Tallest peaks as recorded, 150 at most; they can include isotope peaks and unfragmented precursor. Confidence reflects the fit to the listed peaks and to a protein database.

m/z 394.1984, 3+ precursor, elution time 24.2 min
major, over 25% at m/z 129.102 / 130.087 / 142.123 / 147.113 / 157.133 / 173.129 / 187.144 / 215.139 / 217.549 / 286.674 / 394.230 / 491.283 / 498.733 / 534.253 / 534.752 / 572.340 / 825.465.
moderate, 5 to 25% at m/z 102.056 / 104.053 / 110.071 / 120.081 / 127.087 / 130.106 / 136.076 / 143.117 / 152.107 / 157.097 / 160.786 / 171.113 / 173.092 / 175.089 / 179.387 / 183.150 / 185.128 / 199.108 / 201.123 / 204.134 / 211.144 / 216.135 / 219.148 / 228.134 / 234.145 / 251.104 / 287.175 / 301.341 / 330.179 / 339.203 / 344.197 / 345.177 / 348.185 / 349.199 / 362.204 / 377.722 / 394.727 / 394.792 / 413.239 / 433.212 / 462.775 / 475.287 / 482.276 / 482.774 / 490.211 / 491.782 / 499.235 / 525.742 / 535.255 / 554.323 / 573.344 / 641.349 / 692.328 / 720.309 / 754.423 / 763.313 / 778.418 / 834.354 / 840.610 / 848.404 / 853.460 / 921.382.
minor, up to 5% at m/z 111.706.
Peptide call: LAMTREMNSK
Posterior probability: 99%
Calculated mass: 1179.5740 Da
Error: -0.5 ppm
Explained intensity: 30%
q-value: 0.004
Source protein: Protein kinase C and casein kinase substrate in neurons protein 1 (Pacsin1, Q61644)
Protein positions: 166-175
Organism: Mus musculus
Neutral mass: 1179.573 Da
Order not shown by the fragments: T4-M7
Annotated peaks: 534.253 = y9²⁺, 129.102 = y1-H2O, 498.733 = y8²⁺, 534.752 = y9²⁺+i, 157.133 = a2, 147.113 = y1, 130.087 = y1-NH3, 234.145 = y2, 499.235 = y8²⁺+i, 185.128 = b2, 535.255 = y9²⁺+2i, 216.135 = y2-H2O, 433.212 = y7²⁺, 525.742 = y9-NH3²⁺, 104.053 = imm(M), 330.179 = y3-H2O, 102.056 = imm(E), 130.106 = y1-H2O+i, 348.185 = y3

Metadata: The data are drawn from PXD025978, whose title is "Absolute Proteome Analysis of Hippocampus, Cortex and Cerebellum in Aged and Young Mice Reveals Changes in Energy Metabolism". The sample was taken from Mus musculus. The sample: strain: C57BL/10J; extract: SDS lysate, MED FASP LysC and trypsin digest. Protein cleavage by trypsin. The peptide ions were fragmented by HCD; the mass spectrometer was Q Exactive HF.